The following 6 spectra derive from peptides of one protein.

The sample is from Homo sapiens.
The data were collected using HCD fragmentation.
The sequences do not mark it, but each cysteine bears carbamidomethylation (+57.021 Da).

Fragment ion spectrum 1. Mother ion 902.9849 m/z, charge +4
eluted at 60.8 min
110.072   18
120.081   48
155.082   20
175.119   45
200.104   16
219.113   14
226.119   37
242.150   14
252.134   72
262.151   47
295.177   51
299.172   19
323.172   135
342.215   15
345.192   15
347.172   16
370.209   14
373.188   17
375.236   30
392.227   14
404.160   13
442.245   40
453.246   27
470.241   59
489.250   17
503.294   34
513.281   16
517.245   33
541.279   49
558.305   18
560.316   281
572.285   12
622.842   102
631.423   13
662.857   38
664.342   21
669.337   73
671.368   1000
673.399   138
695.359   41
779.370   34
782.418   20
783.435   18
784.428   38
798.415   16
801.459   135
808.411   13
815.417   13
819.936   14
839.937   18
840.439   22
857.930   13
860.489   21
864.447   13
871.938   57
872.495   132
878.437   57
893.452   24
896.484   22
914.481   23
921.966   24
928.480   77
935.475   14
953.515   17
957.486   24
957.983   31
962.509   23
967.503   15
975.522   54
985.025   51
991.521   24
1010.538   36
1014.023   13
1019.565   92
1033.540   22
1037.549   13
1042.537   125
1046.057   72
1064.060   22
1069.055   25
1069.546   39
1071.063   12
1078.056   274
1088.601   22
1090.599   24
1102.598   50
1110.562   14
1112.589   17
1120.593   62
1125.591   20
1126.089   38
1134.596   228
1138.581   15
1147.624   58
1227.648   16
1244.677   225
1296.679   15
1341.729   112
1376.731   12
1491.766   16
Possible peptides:
1. AGIGAM(ox)PALHTLNLDHNLIDALPPGAFAQLGQLSR, 0.99
Assigned peaks:
110.07 imm H
120.08 imm F
155.08 int. PG
175.12 y1
200.10 int. AQ
219.11 int. AF
226.12 int. PGA
242.15 b3
252.13 int. PPG
262.15 y2
299.17 b4
323.17 int. PPGA
342.22 a5
347.17 int. FAQ
370.21 b5
373.19 int. PGAF
375.24 y3
392.23 y7-H2O^2
453.25 b6-CH4SO
470.24 int. PPGAF
489.25 a6
503.29 y4
517.25 b6
541.28 int. PPGAFA
560.32 y5
572.29 int. PGAFAQ
622.84 y12^2
662.86 y13-NH3^2
671.37 y13^2
673.40 y6
695.36 b20^3
784.43 y7-NH3
798.42 b9
801.46 y7
840.44 b25^3
871.94 b17^2
872.50 y8
928.48 b18^2
935.48 b10
985.03 b19^2
1019.57 y9
1042.54 b20^2
1069.06 b21-H2O^2
1069.55 b21-NH3^2
1078.06 b21^2
1090.60 y10
1125.59 b22-H2O^2
1126.09 b22-NH3^2
1134.60 b22^2
1147.62 y11
1227.65 y12-NH3
1244.68 y12
1341.73 y13
1376.73 b14
1491.77 b15

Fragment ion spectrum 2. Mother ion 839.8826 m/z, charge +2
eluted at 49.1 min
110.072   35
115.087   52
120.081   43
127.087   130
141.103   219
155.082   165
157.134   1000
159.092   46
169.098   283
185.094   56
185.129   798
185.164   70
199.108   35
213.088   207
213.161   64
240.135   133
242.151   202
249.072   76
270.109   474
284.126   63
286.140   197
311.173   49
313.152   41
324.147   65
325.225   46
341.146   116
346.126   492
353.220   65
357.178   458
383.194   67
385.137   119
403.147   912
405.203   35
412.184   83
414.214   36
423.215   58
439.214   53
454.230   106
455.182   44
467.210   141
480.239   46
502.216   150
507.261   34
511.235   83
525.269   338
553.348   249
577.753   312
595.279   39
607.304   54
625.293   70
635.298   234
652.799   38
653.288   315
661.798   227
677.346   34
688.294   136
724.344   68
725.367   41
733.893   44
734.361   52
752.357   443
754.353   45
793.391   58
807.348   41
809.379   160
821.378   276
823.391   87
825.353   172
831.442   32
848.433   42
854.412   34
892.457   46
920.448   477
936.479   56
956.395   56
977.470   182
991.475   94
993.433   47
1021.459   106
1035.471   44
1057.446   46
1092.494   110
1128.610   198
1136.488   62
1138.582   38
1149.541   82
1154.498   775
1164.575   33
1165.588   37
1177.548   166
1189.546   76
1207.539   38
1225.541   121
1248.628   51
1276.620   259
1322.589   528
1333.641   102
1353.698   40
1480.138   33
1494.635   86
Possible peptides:
1. ALGDPAPTMHWVGPDD, 0.99
Assigned peaks:
110.07 imm H
127.09 int. GP-CO
141.10 int. PA-CO
155.08 int. GP
157.13 a2
159.09 imm W
169.10 int. PA
185.09 int. DP-CO
185.13 b2
199.11 int. PT
213.09 int. DP
242.15 b3
249.07 y2
270.11 int. GDP
284.13 int. DPA
286.14 int. LGD
324.15 int. HW
341.15 int. GDPA
346.13 y3
357.18 b4
383.19 int. LGDP
385.14 y4-H2O
403.15 y4
423.22 int. HWV
454.23 b5
467.21 int. PTMH
480.24 int. HWVG
502.22 y5
507.26 b6-H2O
525.27 b6
577.75 y10^2
635.30 int. PAPTMH
652.80 y12-H2O^2
653.29 int. PTMHW
661.80 y12^2
688.29 y6
752.36 int. PTMHWV
807.35 y7-H2O
825.35 y7
854.41 b9
956.40 y8
991.48 b10
1057.45 y9
1136.49 y10-H2O
1154.50 y10
1177.55 b11
1225.54 y11
1248.63 a12
1276.62 b12
1322.59 y12
1333.64 b13
1494.64 y14

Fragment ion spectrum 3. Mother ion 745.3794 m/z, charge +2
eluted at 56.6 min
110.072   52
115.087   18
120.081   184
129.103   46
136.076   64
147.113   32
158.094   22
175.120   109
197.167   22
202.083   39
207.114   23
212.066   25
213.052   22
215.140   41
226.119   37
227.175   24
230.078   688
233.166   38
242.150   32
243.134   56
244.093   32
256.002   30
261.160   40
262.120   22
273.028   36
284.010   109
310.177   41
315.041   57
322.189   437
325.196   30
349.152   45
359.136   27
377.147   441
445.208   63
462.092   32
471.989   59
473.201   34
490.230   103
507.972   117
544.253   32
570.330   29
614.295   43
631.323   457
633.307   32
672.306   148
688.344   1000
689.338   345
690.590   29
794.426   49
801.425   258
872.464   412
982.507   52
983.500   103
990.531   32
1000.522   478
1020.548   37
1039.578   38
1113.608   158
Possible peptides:
1. DNFIQALGPPDFR, 0.99
Assigned peaks:
120.08 imm F
158.09 y1-NH3
175.12 y1
202.08 a2
212.07 b2-H2O
213.05 b2-NH3
230.08 b2
233.17 int. FI-CO
242.15 int. IQ
261.16 int. FI
262.12 int. NF
322.19 y2
349.15 a3
359.14 b3-H2O
377.15 b3
473.20 b4-NH3
490.23 b4
614.30 y5-NH3
631.32 y5
672.31 b6-NH3
688.34 y6
801.43 y7
872.46 y8
982.51 y9-H2O
983.50 y9-NH3
1000.52 y9
1113.61 y10

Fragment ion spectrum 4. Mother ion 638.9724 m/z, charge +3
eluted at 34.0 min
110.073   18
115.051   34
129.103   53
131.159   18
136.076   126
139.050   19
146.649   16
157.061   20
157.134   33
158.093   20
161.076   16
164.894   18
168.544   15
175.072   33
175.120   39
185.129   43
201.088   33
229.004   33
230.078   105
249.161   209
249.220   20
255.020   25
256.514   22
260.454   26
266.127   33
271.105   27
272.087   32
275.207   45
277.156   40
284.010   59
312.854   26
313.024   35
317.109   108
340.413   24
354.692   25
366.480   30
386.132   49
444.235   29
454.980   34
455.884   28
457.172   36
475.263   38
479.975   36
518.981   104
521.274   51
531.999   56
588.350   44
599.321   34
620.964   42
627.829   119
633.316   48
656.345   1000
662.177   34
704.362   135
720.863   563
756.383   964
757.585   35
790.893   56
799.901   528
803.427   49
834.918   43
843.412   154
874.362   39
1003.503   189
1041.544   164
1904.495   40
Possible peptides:
1. GGN(deam)SSAEGGRPGPSDIAASAR, 0.99
Assigned peaks:
115.05 b2
157.06 int. SS-H2O
157.13 int. IA-CO
158.09 y1-NH3
175.07 int. SS
175.12 y1
185.13 int. IA
201.09 int. AE
230.08 b3
317.11 b4
386.13 b5-H2O
444.24 y9^2
457.17 b6-H2O
475.26 y5
521.27 y11^2
588.35 y6
599.32 y12^2
627.83 y13^2
656.35 y14^2
720.86 y15^2
756.38 y16^2
790.89 y17-H2O^2
799.90 y17^2
843.41 y18^2
874.36 b10
1041.54 y11

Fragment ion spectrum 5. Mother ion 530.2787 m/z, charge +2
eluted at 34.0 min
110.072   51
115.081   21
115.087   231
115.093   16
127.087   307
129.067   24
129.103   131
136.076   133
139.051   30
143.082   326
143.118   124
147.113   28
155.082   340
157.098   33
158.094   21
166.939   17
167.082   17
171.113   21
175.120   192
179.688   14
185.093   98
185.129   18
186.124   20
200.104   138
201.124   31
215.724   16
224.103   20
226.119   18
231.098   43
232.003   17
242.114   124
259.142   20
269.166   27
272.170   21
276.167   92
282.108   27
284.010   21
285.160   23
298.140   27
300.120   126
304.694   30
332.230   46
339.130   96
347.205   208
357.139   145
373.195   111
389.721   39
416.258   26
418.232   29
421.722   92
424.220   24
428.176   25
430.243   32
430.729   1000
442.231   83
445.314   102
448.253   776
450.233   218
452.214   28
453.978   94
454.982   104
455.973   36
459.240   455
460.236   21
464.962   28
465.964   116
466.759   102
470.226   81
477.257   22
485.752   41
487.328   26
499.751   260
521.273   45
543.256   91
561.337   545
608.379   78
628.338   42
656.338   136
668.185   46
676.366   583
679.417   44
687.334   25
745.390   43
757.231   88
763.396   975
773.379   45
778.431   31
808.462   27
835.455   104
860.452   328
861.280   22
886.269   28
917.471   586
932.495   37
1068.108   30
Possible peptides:
1. AAGPSDLTATR, 0.99
Assigned peaks:
115.09 a2
127.09 int. GP-CO
129.07 int. AG
143.08 b2
155.08 int. GP
157.10 int. PS-CO
158.09 y1-NH3
167.08 int. PS-H2O
175.12 y1
185.09 int. PS
200.10 b3
224.10 int. GPS-H2O
226.12 int. AGP
242.11 int. GPS
259.14 y2-NH3
272.17 y5-H2O^2
276.17 y2
282.11 int. PSD-H2O
300.12 int. PSD
347.21 y3
357.14 int. GPSD
373.20 y7-H2O^2
421.72 y8-H2O^2
430.24 y4-H2O
430.73 y8^2
448.25 y4
450.23 y9-H2O^2
459.24 y9^2
485.75 y10-H2O^2
521.27 precursor-H2O^2
561.34 y5
676.37 y6
745.39 y7-H2O
763.40 y7
860.45 y8
917.47 y9

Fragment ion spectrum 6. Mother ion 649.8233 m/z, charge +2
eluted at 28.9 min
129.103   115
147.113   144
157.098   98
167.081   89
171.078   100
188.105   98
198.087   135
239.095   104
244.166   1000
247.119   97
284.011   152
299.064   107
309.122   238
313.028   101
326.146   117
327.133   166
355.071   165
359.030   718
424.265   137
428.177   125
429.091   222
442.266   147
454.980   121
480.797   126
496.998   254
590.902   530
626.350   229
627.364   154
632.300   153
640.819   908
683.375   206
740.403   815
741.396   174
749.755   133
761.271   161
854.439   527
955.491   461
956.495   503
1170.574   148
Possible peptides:
1. QSQTNGGPSPTPK, 0.99
Assigned peaks:
129.10 y1-H2O
147.11 y1
188.11 a2
198.09 b2-H2O
244.17 y2
326.15 b3-H2O
327.13 b3-NH3
428.18 b4-NH3
442.27 y4
626.35 y6
640.82 precursor-H2O^2
683.38 y7
740.40 y8
854.44 y9
955.49 y10
956.50 y10 M+1
1170.57 y12

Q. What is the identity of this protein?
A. Leucine-rich repeat and fibronectin type-III domain-containing protein 4 (LRFN4, Q6PJG9).

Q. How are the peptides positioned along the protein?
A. DNFIQALGPPDFR (57-69), AGIGAMPALHTLNLDHNLIDALPPGAFAQLGQLSR (163-197), ALGDPAPTMHWVGPDD (304-319), GGNSSAEGGRPGPSDIAASAR (374-394), AAGPSDLTATR (480-490), QSQTNGGPSPTPK (557-569).

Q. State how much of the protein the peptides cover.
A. Coverage = 109/635 residues = 17%.